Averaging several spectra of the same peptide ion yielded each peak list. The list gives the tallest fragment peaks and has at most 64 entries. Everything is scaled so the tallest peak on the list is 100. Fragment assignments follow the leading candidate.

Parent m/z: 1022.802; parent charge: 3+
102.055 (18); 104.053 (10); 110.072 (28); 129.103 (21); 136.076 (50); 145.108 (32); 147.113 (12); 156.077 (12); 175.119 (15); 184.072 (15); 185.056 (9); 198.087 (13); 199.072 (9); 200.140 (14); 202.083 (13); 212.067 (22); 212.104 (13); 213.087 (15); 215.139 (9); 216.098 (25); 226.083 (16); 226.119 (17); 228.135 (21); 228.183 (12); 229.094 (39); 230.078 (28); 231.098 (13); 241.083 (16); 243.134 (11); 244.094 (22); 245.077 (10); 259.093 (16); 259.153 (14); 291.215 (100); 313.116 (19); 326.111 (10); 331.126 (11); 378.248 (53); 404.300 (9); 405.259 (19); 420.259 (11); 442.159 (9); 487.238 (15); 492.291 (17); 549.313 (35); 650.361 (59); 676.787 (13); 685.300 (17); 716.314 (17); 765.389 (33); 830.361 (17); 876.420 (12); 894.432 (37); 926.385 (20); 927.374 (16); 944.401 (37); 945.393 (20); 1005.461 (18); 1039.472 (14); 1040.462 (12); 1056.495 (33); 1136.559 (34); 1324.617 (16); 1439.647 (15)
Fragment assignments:
291.215,y1 +K(+144.10)
378.248,y2 +S
492.291,y3 +N
549.313,y4 +G
650.361,y5 +T
765.389,y6 +D
894.432,y7 +E
1136.559,y9 +IE
1324.617,y11 +GM
259.153,b1 +(+144.10)-N
487.238,b3 +NN
1056.495,b8
876.420,y7-H2O
1005.461,y8-H2O
926.385,b7-NH3
1039.472,b8-NH3
313.116,DNT-H2O internal
331.126,DNT internal
102.055,E immonium
104.053,M immonium
145.108,cleaved tag
927.374,b7-NH3 13C
1040.462,b8-NH3 13C
Proposed sequence: (+144.10)-NNNNNNNIDNTELNGMIEEDTGNSK(+144.10)
Estimated probability: 99%
PTMs: an iTRAQ 4-plex tag on the N-terminus and an iTRAQ 4-plex tag on K25
Elemental formula: C115[13C]6H196N38[15N]2O51S
Calculated monoisotopic mass: 3065.3836 Da
Cleavages seen: 12 of 24
Residues whose order the peaks leave open: N4-I8, D9-N14, G15-M16, I17-E18

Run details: The sample comes from Plasmodium falciparum. Frag. method: HCD.